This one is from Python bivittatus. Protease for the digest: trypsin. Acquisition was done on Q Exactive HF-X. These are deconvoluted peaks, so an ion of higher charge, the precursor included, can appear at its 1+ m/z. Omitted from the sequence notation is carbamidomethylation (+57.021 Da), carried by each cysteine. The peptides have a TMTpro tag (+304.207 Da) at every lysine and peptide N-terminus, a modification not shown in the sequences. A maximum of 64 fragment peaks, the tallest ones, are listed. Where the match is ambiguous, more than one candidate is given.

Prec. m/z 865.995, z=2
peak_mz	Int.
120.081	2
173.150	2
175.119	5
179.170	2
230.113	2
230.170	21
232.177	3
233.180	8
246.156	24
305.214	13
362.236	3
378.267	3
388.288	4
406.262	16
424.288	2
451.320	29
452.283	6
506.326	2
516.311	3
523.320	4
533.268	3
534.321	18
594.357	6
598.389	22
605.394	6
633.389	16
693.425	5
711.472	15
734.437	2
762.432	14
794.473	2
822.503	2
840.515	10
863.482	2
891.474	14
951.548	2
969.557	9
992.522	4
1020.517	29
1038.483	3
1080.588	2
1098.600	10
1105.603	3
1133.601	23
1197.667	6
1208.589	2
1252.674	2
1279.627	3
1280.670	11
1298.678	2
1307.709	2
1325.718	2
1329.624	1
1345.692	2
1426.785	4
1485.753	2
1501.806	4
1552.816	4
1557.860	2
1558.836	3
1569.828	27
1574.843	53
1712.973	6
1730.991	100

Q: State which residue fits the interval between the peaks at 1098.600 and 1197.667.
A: Difference 99.067, in line with valine (V) (residue mass 99.068).

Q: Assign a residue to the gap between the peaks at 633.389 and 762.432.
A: Gap: 129.043 | Match: glutamate (E) | Residue mass: 129.043

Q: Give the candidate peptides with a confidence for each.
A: TQVEEELFK
Probability: 0.99

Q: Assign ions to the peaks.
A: 451.32 is y1, 598.39 is y2, 711.47 is y3, 840.52 is y4, 969.56 is y5, 1098.60 is y6, 1197.67 is y7, 1325.72 is y8, 406.26 is b1, 534.32 is b2, 633.39 is b3, 762.43 is b4, 891.47 is b5, 1020.52 is b6, 1133.60 is b7, 1280.67 is b8, 822.50 is y4-H2O, 951.55 is y5-H2O, 1080.59 is y6-H2O, 1307.71 is y8-H2O, 516.31 is b2-H2O, 378.27 is a1, 506.33 is a2, 605.39 is a3, 734.44 is a4, 863.48 is a5, 992.52 is a6, 1105.60 is a7, 1252.67 is a8, 1730.99 is precursor, 120.08 is imm F, 305.21 is whole tag

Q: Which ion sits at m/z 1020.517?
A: m/z 1020.517 is assigned as b6, that is, the first 6 residues (TQVEEE), charge 1+.

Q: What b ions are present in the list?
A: b1, b2, b3, b4, b5, b6, b7 and b8.

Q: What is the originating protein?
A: Plectin isoform X1 (LOC103048428, A0A9F3QTW4), residues 2224 to 2232.

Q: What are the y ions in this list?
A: y1, y2, y3, y4, y5, y6, y7 and y8.